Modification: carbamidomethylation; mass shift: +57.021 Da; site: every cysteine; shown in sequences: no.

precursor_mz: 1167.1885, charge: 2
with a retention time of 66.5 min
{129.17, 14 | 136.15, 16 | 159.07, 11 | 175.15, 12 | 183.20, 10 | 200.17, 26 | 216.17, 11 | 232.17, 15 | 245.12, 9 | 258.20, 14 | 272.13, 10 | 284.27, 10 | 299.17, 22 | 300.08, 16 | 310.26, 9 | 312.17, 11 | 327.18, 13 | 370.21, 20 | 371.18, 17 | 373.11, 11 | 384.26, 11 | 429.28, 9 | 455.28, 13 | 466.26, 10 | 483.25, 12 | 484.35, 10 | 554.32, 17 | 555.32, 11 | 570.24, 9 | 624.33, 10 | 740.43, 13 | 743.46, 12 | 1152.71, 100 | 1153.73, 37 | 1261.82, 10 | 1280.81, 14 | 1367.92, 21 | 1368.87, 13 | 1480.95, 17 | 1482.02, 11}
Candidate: AQVALAWLLSKPGIAAPIIGTSR - 99%
Modifications: none
Molecular formula: C108H181N29O28
Explained intensity: 65%
Bonds covered: 12 of 22
Protein match: 1-deoxyxylulose-5-phosphate synthase YajO (yajO, P77735)
Residues: 266-288
Protein's organism: Escherichia coli
Peak identities:
159.07	imm(W)
175.15	y1
183.20	b2-NH3
200.17	b2
245.12	y2-NH3
299.17	b3
370.21	b4
455.28	a5
466.26	b5-NH3
483.25	b5
554.32	b6
740.43	b7
743.46	y7
1152.71	y12
1153.73	y12 isotope
1261.82	b12-NH3
1280.81	y13
1367.92	y14
1368.87	y14 isotope
1480.95	y15
1482.02	y15 isotope

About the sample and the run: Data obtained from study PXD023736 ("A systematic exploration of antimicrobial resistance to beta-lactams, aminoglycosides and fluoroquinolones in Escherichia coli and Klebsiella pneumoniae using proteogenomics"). Sample source (organism): Escherichia coli. Clinical Escherichia coli and Klebsiella pneumoniae isolates were profiled by whole genome sequencing, broth microdilution susceptibility testing and shotgun proteomics to see which antimicrobial resistance proteins can be detected by LC-MS/MS and explain resistance to beta-lactams, aminoglycosides and fluoroquinolones. Protein abundances, including porins, were compared between resistant and susceptible isolates. Experimental condition: material: cell pellet; medium: Mueller-Hinton II broth; time: overnight culture. The proteins underwent trypsin digestion. Tandem mass spectra were obtained on Orbitrap Fusion Lumos by means of HCD fragmentation. Fragment m/z values are accurate only to about 0.5.